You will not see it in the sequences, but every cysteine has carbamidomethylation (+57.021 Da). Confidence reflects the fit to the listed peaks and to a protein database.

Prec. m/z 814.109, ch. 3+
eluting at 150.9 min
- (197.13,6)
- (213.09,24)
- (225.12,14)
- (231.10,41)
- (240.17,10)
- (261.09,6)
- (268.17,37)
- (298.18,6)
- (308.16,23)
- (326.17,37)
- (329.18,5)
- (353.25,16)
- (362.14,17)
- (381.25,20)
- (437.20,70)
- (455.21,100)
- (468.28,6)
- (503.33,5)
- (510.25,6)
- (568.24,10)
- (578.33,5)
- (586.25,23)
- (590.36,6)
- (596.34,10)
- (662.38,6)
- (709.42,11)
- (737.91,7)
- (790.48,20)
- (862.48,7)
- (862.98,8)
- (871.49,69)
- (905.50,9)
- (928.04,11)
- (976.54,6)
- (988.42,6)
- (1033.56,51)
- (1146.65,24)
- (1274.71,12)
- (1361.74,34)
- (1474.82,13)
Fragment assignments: 455.21 = b4, 437.20 = b4-H2O, 871.49 = y17++, 1033.56 = y10, 231.10 = internal-TE, 326.17 = b3, 268.17 = internal-LPG, 1361.74 = y13, 213.09 = internal-TE-H2O, 1146.65 = y11, 308.16 = b3-H2O, 586.25 = b5, 790.48 = y7, 381.25 = internal-LPGI, 362.14 = internal-TEM, 225.12 = b2, 1474.82 = y14, 1274.71 = y12, 928.04 = y18++, 596.34 = internal-PGILSQ, 568.24 = b5-H2O, 905.50 = y8, 862.98 = y17-NH3++, 737.91 = y14++, 862.48 = y17-H2O++, 468.28 = internal-PGILS, 976.54 = y9, 197.13 = a2, 590.36 = y5, 261.09 = internal-EM, 298.18 = a3, 329.18 = internal-LSQ, 503.33 = y4
Candidates:
1. (pyro)-QLTEMLPGILSQLGADSLSSLRK 99%
Explained intensity: 93%
Neutral mass: 2439.305 Da

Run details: Species of origin: Dicentrarchus labrax. Sample details: material: liver; time: 85 days of feeding. Cleaved with trypsin. The measurements were made on Q Exactive.